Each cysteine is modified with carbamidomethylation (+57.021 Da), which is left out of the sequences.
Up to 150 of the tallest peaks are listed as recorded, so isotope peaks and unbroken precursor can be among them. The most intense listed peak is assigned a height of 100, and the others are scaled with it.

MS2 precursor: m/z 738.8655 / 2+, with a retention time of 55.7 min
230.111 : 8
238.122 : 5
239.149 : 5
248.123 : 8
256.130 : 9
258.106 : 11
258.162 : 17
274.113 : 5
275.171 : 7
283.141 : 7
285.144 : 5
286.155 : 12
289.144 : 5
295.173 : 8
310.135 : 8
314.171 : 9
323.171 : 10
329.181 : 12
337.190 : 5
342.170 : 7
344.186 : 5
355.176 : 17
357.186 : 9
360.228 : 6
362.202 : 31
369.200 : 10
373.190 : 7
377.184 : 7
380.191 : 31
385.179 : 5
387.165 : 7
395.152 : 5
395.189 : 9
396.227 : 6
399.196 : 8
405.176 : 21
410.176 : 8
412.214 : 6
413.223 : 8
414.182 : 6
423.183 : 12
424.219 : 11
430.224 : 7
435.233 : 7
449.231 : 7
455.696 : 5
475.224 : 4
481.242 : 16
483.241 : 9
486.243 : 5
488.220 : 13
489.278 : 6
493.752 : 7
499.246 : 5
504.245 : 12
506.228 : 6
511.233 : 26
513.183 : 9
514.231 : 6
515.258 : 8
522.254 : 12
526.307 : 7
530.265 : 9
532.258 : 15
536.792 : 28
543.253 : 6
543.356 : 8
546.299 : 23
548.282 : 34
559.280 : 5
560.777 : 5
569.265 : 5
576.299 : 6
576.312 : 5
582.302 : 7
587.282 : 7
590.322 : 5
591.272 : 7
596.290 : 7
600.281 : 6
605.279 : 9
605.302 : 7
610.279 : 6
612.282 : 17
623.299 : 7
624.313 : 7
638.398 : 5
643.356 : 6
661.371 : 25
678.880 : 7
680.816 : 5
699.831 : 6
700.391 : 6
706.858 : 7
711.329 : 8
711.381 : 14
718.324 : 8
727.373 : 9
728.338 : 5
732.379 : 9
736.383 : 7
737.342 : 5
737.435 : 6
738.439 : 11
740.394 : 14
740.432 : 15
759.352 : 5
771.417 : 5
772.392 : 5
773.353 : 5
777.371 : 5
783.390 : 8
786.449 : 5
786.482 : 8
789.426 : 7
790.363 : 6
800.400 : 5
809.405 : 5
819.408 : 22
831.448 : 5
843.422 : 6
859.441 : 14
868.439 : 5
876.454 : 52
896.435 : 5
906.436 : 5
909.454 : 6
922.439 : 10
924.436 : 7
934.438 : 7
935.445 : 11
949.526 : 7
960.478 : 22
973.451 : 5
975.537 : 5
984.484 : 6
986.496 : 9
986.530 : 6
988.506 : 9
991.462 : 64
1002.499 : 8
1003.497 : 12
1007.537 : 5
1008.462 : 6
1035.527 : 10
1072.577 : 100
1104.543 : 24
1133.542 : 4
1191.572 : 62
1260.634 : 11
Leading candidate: VWSLGDSWGSLNR
Certainty: confident
Runners-up: n/a
Molecular formula: C66H97N19O20
Theoretical neutral mass: 1475.7157 Da
Cleavages seen: 8 of 12
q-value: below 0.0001
Order taken from the database: V1-W2, S10-R13
Marked peaks:
991.462  y9
1191.572  y11
1104.543  y10
546.299  y5
819.408  y7
258.162  a2
355.176  b3-H2O
286.155  b2
732.379  y6
587.282  y11-H2O++
596.290  y11++
373.190  b3
934.438  y8
489.278  y4
680.816  y12-NH3++
973.451  y9-H2O

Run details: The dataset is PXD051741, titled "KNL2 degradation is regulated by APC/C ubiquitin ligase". Sample source (organism): Arabidopsis thaliana. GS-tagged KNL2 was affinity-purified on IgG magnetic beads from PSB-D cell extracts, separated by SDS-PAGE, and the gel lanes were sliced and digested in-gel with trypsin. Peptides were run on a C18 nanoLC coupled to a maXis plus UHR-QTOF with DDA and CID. Sample conditions: extract: IgG bead affinity purification, in-gel tryptic digest. Proteolysis was carried out with trypsin. The spectra were recorded on maXis.